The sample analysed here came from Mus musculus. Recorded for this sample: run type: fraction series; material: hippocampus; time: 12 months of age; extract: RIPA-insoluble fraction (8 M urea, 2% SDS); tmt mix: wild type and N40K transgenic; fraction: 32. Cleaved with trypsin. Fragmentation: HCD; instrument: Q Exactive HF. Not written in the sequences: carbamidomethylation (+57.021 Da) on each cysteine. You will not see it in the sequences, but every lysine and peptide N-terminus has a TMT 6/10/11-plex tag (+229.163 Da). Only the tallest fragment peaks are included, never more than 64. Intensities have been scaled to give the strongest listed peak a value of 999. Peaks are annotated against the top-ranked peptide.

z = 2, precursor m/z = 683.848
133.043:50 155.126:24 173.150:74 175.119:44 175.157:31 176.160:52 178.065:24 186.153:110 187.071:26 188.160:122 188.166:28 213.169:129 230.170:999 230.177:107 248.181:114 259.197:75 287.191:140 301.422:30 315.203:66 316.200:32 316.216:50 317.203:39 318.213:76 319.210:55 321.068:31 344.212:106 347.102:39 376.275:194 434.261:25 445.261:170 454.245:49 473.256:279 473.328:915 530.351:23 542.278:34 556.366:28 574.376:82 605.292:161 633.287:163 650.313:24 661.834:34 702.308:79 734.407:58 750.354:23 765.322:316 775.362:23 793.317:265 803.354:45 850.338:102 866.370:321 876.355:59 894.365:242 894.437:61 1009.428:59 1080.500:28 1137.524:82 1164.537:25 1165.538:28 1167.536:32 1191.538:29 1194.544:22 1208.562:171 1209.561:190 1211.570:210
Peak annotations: [(376.275, "y1"), (473.328, "y2"), (574.376, "y3"), (734.407, "y4"), (894.437, "y5"), (1080.500, "y7"), (287.191, "b1"), (344.212, "b2"), (473.256, "b3"), (633.287, "b4"), (793.317, "b5"), (894.365, "b6"), (556.366, "y3-18"), (876.355, "b6-18"), (259.197, "a1"), (316.216, "a2"), (445.261, "a3"), (605.292, "a4"), (765.322, "a5"), (866.370, "a6"), (347.102, "int. GEC"), (133.043, "imm(C(cam))"), (230.170, "cleaved tag")]
Suggested sequence: GGECCTPK (prob. 99%)
Molecular formula: C50[13C]8H97N13[15N]2O18S2 | Calculated mass: 1365.6787 Da | Share of listed intensity explained: 66% | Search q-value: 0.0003 | Source protein: E3 ubiquitin-protein ligase RNF25 (Rnf25, Q9QZR0) | Protein's organism: Mus musculus | Order not shown by the fragments: none